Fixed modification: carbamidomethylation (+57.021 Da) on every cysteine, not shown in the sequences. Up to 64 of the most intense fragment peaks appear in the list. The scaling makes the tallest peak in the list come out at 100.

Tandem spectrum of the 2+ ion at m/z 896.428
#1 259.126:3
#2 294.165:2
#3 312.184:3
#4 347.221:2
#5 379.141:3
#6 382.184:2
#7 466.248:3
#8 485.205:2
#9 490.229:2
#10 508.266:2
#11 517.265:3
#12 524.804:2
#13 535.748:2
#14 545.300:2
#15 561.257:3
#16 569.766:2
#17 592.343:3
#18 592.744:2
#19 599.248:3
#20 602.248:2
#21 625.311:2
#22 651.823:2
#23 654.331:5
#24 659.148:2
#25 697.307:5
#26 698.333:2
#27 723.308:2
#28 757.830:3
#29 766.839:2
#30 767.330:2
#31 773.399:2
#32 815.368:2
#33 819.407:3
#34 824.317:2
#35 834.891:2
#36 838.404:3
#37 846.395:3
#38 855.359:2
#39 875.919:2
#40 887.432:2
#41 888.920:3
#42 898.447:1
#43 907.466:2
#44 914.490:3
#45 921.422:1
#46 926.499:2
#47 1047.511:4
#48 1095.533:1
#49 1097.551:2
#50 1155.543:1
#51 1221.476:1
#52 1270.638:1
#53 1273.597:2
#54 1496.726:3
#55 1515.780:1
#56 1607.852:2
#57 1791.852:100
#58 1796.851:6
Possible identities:
* RHTAACPLCAFCSLK (90%)
Explained intensity: 57%; Cleavages seen: 7 of 14; Source protein: Acrosin-binding protein (Acrbp, Q3V140); Position in protein: 364-378; Residues whose order the peaks leave open: R1-H2, T3-A4, A5-C6, P7-L8, C9-A10, F11-C12, L14-K15
What each peak is: b2 (294.17), b4 (466.25), y4-17 (490.23), b10-17^2 (561.26), b10^2 (569.77), y5 (654.33), b6 (697.31), b12^2 (723.31), b13-18^2 (757.83), b13^2 (766.84), prec-18^2 (887.43), b8 (907.47), y9 (1095.53), prec (1791.85)

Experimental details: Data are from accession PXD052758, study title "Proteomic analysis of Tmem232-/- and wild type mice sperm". The sample was sourced from Mus musculus. Sample conditions: material: sperm from caudal epididymis; time: 8 weeks old; multiplexed genotypes: Tmem232 knockout and wild type. Enzyme: trypsin. Spectra from timsTOF Pro. The software merged each recognised isotope cluster into one peak at charge 1.